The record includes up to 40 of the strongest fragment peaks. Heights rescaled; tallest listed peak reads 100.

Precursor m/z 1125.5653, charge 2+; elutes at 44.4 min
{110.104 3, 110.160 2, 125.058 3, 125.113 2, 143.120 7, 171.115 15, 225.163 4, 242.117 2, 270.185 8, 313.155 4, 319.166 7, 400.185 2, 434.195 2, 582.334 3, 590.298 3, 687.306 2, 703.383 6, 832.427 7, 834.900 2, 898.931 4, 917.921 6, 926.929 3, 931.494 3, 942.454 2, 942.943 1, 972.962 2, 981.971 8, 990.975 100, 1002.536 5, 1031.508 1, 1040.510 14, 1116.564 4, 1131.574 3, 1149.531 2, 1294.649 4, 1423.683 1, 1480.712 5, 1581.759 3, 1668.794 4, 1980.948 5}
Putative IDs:
  GIVPSGASTGEYEAVELRDGDK	very strong
Modified residues: none
Formula: C95H152N26O37
Share of listed intensity explained: 88%
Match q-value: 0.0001
Organism: Brochothrix thermosphacta
Neutral mass: 2249.116 Da
Order taken from the database: G1-I2, G6-A7, G20-K22
Explained peaks: 319.17 (y3), 434.20 (y4), 590.30 (y5), 703.38 (y6), 832.43 (y7), 931.49 (y8), 1002.54 (y9), 1131.57 (y10), 1294.65 (y11), 1423.68 (y12), 1480.71 (y13), 1581.76 (y14), 1668.79 (y15), 834.90 (y15^2), 898.93 (y17^2), 942.45 (y18^2), 1980.95 (y19), 990.98 (y19^2), 1040.51 (y20^2), 171.12 (b2), 270.19 (b3), 582.33 (b7), 981.97 (y19-H2O^2), 1031.51 (y20-H2O^2), 143.12 (a2), 1116.56 (parent-H2O^2), 242.12 (int(PSG)), 313.16 (int(PSGA)), 400.19 (int(PSGAS))

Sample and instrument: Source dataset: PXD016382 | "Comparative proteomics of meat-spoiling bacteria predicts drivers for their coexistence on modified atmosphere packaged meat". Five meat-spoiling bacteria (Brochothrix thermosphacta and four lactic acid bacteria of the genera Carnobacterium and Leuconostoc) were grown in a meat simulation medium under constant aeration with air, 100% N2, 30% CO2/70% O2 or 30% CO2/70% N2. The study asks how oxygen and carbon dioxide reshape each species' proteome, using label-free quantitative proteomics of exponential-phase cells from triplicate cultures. Recorded for this sample: material: bacterial cells; medium: meat simulation medium; time: exponential growth phase. Protease: trypsin. How were the spectra acquired? On Q Exactive HF-X, using HCD.